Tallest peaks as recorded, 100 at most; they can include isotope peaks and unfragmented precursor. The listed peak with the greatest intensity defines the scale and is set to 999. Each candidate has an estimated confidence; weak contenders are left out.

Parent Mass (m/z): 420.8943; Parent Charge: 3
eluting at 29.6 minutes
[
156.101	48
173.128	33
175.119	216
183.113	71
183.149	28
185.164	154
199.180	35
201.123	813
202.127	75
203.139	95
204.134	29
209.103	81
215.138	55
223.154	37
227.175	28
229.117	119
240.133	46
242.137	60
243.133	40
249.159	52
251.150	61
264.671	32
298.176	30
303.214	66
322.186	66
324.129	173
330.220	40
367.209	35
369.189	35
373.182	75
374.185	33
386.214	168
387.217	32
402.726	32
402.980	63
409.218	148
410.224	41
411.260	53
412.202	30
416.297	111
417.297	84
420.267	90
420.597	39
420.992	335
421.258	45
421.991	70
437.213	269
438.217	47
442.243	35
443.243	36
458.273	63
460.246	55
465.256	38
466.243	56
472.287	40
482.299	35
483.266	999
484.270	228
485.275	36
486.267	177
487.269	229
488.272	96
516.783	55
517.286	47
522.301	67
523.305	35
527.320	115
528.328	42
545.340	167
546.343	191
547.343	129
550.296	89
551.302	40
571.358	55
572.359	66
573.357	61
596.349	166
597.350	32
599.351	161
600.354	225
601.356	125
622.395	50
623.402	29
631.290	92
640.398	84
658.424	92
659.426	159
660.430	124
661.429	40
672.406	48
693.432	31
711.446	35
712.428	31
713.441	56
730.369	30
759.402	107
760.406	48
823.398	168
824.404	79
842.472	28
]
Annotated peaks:
* 175.119 = y1
* 386.214 = y4
* 483.266 = y5
* 242.137 = y5(2+)
* 596.349 = y6
* 367.209 = y7(2+)
* 402.726 = y8(2+)
* 516.783 = y10(2+)
* 229.117 = b2
* 369.189 = y4-17
* 466.243 = y5-17
* 201.123 = a2
* 322.186 = AHI internal
* 324.129 = DAH internal
* 437.213 = LDAH internal
* 202.127 = a2 iso1
* 387.217 = y4 iso1
* 438.217 = LDAH internal iso1
* 484.270 = y5 iso1
* 485.275 = y5 iso2
* 517.286 = y10(2+) iso1
* 597.350 = y6 iso1
Possible peptides:
1. DLLDAHIPPGGR (very high)
Mods: none
Chemical formula: C55H89N17O17
Calculated mass: 1259.6622 Da
Mass error: -0.9 ppm
Bond coverage: 7 of 11
Residues whose order the peaks leave open: D1-L2, L3-D4, P9-G11

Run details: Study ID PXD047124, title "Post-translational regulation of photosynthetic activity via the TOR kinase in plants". The biological material was derived from Nicotiana benthamiana. The sample: material: leaf; treatment: biotin labelling; time: 2 h; extract: streptavidin enrichment of biotinylated proteins. The digest was prepared with trypsin. MS2 spectra: HCD, acquired on Q Exactive.